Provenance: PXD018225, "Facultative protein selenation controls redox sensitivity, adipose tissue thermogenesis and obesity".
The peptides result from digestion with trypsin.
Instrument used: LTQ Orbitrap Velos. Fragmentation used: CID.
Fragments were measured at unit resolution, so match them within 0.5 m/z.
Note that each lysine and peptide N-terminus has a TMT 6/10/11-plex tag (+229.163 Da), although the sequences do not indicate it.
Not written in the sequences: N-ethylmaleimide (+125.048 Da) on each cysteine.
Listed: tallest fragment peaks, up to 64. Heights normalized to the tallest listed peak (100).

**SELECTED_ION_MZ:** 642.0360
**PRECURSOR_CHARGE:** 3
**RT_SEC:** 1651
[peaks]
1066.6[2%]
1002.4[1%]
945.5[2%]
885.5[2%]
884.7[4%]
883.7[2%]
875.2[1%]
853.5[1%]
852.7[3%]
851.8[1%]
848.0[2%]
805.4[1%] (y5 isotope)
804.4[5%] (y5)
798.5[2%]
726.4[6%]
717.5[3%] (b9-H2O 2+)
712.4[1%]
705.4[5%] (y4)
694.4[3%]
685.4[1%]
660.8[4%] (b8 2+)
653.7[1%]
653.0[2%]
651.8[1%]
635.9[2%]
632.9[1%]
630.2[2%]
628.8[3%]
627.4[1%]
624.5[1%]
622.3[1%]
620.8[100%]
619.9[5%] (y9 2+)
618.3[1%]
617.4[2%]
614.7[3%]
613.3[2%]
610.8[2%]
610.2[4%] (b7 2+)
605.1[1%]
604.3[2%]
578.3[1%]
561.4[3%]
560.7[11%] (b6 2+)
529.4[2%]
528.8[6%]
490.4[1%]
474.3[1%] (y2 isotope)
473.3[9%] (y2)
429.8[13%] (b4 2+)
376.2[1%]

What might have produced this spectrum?
1. VKGDM(ox)DVTMPK (99%)